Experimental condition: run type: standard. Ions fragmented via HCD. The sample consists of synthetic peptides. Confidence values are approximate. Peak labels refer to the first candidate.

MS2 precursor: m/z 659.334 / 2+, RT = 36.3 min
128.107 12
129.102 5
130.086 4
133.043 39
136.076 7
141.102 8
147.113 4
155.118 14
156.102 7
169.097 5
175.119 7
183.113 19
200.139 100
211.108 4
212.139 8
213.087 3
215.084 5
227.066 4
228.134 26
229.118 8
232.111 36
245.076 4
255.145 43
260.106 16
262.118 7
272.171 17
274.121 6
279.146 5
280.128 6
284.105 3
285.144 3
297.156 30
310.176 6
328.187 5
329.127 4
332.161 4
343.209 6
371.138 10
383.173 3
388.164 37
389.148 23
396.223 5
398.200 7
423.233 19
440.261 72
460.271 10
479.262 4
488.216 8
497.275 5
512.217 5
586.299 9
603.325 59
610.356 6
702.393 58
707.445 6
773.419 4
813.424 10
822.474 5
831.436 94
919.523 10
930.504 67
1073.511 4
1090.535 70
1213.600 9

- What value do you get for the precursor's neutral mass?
  It comes to 1316.653 Da, via (m/z − 1.00728) × 2.

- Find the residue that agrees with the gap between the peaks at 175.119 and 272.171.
  A difference of 97.052 is observed; it matches proline (P), residue mass 97.053.

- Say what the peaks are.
  200.14 is a2, 831.44 is y7, 440.26 is y4, 1090.54 is y9, 930.50 is y8, 603.33 is y5, 702.39 is y6, 255.15 is y2-NH3, 133.04 is imm C(cam), 388.16 is b3, 232.11 is internal-C[+57.0215]V-CO, 228.13 is b2, 389.15 is internal-C[+57.0215]VE, 423.23 is y4-NH3, 272.17 is y2, 260.11 is internal-C[+57.0215]V, 813.42 is y7-H2O, 371.14 is b3-NH3, 586.30 is y5-NH3, 141.10 is internal-PA-CO, 229.12 is internal-VE, 488.22 is internal-C[+57.0215]VEV, 136.08 is imm Y, 175.12 is y1, 310.18 is internal-VEV-H2O, 274.12 is internal-LC[+57.0215], 343.21 is y3, 169.10 is internal-PA, 328.19 is internal-VEV, 1073.51 is y9-NH3, 332.16 is internal-YPA, 211.11 is b2-NH3

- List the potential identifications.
  NLC[+57.0215]VEVYPAPR
Assignment confidence: 0.99
Other contenders: n/a